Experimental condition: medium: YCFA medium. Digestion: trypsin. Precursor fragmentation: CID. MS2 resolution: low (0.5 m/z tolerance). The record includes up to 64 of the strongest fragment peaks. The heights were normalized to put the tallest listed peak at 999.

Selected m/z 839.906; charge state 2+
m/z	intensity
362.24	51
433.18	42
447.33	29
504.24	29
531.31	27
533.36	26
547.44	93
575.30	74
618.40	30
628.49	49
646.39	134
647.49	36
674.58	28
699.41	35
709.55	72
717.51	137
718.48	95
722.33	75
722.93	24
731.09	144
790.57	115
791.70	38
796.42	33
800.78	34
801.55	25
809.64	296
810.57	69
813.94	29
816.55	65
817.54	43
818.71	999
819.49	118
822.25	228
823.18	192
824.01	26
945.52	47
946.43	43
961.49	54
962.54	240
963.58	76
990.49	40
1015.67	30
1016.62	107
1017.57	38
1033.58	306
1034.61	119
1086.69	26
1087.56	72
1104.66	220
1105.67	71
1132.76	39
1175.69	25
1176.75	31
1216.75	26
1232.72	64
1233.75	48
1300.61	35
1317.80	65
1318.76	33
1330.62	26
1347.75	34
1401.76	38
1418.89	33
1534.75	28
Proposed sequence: AFLDGAAAEDK[Carbamyl]NATNK
Posterior probability: 90%
PTMs: carbamylation on K11; Molecular formula: C70H111N21O27; Theoretical neutral mass: 1677.7958 Da; Intensity explained: 52%; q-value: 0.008; Protein match: Glucose-6-phosphate isomerase (pgi, A0A1M5WR47); Protein positions: 294-309; Neutral mass: 1677.797 Da; Order not shown by the fragments: A1-F2, E9-D10, N15-K16
Ions assigned: {"y9": 1033.58, "y8": 962.54, "y10": 1104.66, "y14(2+)": 731.09, "b8": 717.51, "b7": 646.39, "y9 M+1": 1034.61, "y9-17": 1016.62, "y5": 547.44, "y8 M+1": 963.58, "b6": 575.30, "y10-17": 1087.56, "y10 M+1": 1105.67, "y7-17": 816.55, "b13": 1317.80, "y12": 1232.72, "b10": 961.49, "y3": 362.24, "b7-18": 628.49, "y12 M+1": 1233.75, "y8-17": 945.52, "y7-17 M+1": 817.54, "y4": 433.18, "b11": 1132.76, "b14-17": 1401.76, "y9-17 M+1": 1017.57, "b7 M+1": 647.49, "b8-18": 699.41, "b13-17": 1300.61, "y13": 1347.75, "b14": 1418.89, "b13 M+1": 1318.76, "y9-18": 1015.67, "a7": 618.40, "b4": 447.33, "b5": 504.24, "y13(2+)": 674.58, "y13-17": 1330.62, "y10-18": 1086.69, "y11": 1175.69}